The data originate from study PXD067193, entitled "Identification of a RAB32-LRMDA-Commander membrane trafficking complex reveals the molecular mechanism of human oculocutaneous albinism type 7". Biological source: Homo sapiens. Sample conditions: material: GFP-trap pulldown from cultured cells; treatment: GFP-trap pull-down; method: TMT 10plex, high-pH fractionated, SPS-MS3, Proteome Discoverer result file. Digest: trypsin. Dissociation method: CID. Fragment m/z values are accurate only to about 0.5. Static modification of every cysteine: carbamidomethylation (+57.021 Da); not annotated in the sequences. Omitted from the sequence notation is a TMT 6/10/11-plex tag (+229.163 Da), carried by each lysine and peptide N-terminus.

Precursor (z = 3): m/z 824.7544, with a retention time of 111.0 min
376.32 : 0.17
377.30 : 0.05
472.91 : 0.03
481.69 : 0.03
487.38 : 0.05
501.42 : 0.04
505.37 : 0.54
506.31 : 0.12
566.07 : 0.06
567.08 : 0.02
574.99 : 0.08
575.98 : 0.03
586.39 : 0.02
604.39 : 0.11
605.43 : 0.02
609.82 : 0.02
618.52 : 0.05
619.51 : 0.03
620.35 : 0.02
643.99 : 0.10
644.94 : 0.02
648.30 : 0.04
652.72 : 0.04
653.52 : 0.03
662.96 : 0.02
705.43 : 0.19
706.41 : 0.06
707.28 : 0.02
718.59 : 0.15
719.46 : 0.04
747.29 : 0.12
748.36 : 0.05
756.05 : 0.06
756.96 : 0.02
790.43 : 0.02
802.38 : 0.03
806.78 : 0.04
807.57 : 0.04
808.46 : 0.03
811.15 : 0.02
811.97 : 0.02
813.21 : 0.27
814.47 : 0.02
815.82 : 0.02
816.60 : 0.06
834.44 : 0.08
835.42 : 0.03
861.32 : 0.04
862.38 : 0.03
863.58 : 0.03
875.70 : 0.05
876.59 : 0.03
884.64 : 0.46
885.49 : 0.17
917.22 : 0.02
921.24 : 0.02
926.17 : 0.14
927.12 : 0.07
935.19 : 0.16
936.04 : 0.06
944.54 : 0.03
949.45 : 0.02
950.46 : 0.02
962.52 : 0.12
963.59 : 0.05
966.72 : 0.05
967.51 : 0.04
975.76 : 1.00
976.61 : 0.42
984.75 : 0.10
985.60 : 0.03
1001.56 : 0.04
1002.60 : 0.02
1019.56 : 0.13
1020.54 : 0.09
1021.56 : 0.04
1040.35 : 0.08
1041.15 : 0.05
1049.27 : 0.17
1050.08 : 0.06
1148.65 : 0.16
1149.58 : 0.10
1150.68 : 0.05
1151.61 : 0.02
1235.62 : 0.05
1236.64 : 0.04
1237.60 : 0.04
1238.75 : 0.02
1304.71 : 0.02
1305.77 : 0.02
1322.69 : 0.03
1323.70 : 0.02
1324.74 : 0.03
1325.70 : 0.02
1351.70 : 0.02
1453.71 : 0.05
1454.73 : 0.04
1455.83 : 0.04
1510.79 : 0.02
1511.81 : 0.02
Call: AEAFVNTWSSMGQETVEK
Match confidence: very high, 99%
Elemental formula: C103[13C]8H172N24[15N]2O35S | Calculated mass: 2471.2408 Da | Share of listed intensity explained: 61% | Backbone bonds with an ion: 10 of 17 | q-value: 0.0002 | Source protein: COMM domain-containing protein 10 (COMMD10, Q9Y6G5)
Peak annotations: [(376.32, "y(1)"), (377.30, "y(1) M+1"), (487.38, "y(2)-H2O"), (505.37, "y(2)"), (506.31, "y(2) M+1"), (574.99, "b(8)++"), (604.39, "y(3)"), (605.43, "y(3) M+1"), (648.30, "b(4)"), (705.43, "y(4)"), (706.41, "y(4) M+1"), (718.59, "b(11)-H2O++"), (834.44, "y(5)"), (835.42, "y(5) M+1"), (884.64, "b(14)++"), (926.17, "b(15)-H2O++"), (935.19, "b(15)++"), (962.52, "y(6) or b(7)"), (975.76, "b(16)-H2O++"), (984.75, "b(16)++"), (1001.56, "y(7)-H2O"), (1019.56, "y(7)"), (1020.54, "y(7) M+1"), (1049.27, "b(17)++"), (1148.65, "b(8)"), (1149.58, "b(8) M+1"), (1235.62, "b(9)"), (1236.64, "b(9) M+1"), (1237.60, "y(9)"), (1238.75, "y(9) M+1"), (1322.69, "b(10)"), (1323.70, "b(10) M+1"), (1324.74, "y(10)"), (1325.70, "y(10) M+1"), (1453.71, "b(11)"), (1454.73, "b(11) M+1")]